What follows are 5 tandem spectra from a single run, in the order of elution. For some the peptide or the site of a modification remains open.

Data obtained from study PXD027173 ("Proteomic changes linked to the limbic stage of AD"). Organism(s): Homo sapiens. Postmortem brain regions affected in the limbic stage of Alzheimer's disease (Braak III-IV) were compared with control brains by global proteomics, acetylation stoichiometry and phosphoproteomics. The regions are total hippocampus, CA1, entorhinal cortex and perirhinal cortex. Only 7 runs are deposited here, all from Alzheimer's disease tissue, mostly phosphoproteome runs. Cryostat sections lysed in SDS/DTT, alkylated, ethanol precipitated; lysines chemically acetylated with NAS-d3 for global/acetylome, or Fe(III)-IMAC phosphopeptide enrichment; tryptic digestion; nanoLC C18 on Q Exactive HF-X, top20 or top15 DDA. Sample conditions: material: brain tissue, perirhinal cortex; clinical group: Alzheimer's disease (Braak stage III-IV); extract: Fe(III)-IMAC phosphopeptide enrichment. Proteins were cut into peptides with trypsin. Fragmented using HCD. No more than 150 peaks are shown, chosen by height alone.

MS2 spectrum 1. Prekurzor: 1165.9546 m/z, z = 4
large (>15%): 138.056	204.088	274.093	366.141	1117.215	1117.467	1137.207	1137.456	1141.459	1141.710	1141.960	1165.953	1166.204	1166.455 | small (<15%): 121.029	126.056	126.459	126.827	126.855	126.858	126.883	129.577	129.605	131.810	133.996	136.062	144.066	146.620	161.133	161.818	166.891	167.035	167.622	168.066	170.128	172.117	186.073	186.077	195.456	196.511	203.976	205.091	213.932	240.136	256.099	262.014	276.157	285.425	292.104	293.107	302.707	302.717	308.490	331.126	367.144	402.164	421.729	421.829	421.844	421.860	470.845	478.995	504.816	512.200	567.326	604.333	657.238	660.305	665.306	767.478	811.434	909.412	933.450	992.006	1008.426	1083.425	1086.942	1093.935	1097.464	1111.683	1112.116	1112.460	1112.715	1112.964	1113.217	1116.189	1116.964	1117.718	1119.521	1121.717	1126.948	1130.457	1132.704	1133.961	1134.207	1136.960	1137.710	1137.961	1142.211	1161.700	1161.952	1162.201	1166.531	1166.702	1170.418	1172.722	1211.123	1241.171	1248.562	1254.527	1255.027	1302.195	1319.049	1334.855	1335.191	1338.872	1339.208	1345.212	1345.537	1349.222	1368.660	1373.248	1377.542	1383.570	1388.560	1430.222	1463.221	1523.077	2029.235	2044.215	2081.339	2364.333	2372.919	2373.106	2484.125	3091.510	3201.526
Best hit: no confident match

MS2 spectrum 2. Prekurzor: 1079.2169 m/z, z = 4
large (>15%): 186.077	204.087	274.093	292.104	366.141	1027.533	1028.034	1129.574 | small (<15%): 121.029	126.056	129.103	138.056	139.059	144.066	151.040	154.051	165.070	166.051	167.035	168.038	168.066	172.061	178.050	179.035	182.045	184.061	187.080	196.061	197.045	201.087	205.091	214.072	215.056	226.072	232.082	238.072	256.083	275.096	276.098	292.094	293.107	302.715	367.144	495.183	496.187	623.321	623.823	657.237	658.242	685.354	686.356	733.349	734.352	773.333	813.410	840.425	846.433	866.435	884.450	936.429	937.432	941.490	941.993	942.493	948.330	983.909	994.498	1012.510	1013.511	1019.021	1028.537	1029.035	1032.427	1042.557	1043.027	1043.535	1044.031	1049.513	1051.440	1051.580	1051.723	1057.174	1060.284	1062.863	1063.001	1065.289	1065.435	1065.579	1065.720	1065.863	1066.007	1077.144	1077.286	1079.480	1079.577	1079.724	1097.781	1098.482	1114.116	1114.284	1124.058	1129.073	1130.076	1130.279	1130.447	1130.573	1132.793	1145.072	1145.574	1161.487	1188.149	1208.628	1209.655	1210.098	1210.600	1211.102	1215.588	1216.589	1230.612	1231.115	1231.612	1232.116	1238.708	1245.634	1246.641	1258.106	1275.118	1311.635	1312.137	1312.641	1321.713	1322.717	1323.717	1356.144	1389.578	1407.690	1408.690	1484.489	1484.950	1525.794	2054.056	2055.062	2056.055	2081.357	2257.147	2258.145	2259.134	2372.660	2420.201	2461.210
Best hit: unassigned

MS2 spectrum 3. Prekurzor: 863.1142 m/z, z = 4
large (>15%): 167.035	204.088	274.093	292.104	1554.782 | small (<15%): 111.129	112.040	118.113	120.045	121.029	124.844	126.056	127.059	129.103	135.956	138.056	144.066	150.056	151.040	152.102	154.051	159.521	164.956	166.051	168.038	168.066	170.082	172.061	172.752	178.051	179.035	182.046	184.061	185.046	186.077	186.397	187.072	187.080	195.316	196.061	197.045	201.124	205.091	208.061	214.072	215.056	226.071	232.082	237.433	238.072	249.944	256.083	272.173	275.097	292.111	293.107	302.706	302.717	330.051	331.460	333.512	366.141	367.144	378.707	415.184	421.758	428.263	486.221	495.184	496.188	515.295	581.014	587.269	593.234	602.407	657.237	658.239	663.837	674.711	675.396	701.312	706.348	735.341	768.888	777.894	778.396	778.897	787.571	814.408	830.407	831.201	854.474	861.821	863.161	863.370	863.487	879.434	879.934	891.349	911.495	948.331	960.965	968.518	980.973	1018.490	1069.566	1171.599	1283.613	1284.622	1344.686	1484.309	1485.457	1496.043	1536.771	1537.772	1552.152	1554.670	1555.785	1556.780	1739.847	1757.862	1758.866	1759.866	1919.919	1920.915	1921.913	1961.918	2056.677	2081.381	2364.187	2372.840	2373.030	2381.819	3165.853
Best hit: no peptide assigned

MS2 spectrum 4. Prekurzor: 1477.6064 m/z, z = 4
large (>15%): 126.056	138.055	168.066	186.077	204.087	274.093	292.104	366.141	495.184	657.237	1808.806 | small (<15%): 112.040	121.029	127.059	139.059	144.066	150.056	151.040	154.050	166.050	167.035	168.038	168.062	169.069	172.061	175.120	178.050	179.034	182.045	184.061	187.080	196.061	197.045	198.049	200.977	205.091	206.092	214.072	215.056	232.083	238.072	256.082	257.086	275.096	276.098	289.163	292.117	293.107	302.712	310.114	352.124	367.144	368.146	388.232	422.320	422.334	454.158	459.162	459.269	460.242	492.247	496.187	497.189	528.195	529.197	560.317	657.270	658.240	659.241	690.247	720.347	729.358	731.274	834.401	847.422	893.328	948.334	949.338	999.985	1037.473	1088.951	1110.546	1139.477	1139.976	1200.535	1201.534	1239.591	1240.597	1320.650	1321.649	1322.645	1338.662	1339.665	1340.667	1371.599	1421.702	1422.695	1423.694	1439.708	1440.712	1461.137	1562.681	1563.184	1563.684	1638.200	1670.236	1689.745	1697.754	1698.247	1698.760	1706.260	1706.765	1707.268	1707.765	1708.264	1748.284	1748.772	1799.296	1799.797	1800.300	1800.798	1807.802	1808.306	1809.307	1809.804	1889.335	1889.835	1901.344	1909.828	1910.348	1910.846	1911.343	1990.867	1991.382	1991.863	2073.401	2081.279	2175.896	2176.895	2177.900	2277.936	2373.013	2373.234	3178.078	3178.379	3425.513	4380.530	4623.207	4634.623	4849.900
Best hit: IYNTPSASYLEVTPDSENDFGNYN(+2495.87)C(+57.02)TAVNR (90%)
Molecular formula: C241H368N46O123S
Precursor mass error: +4.9 ppm
Bond coverage: 9 of 29
Annotated peaks:
oxonium HexNAc fragment 138.055
oxonium HexNAc fragment isotope 139.059
oxonium HexNAc fragment 144.066
oxonium HexNAc-2H2O 168.066
oxonium HexNAc-2H2O isotope 169.069
y1 175.120
oxonium HexNAc-H2O 186.077
oxonium HexNAc-H2O isotope 187.080
oxonium HexNAc 204.087
oxonium HexNAc isotope 205.091
oxonium HexNAc 2nd isotope 206.092
oxonium NeuAc-H2O 274.093
oxonium NeuAc-H2O isotope 275.096
oxonium NeuAc-H2O 2nd isotope 276.098
y2 289.163
oxonium NeuAc 292.104
oxonium NeuAc isotope 293.107
oxonium HexHexNAc 366.141
oxonium HexHexNAc isotope 367.144
oxonium HexHexNAc 2nd isotope 368.146
y3 388.232
y4 459.269
oxonium Hex2HexNAc 528.195
oxonium Hex2HexNAc isotope 529.197
oxonium HexHexNAcNeuAc 657.237
oxonium HexHexNAcNeuAc isotope 658.240
oxonium HexHexNAcNeuAc 2nd isotope 659.241
y6 720.347
b10 1110.546
b11 1239.591
b11 isotope 1240.597
b12-18 1320.650
b12-18 isotope 1321.649
b12-18 2nd isotope 1322.645
b12 1338.662
b12 isotope 1339.665
b12 2nd isotope 1340.667
b13-18 1421.702
b13-17 1422.695
b13-17 isotope 1423.694
b13 1439.708
b13 isotope 1440.712
Y0^2+ 1706.260
Y0^2+ isotope 1706.765
Y0^2+ 2nd isotope 1707.268
Y0^2+ 3rd isotope 1707.765
Y1^2+ 1807.802

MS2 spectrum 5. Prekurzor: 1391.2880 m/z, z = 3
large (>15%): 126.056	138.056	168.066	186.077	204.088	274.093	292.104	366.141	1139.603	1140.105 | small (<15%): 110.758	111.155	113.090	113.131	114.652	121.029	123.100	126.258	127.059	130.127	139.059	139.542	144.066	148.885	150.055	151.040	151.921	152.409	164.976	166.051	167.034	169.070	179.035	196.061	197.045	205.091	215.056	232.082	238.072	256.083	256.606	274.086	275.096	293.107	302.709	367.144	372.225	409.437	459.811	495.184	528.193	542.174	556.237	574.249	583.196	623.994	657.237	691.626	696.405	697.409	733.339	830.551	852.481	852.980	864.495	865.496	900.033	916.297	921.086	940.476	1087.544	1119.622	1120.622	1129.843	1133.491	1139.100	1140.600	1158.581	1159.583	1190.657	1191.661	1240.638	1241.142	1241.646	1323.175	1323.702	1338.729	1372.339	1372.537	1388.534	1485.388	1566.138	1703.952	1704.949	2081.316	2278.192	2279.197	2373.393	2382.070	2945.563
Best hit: unknown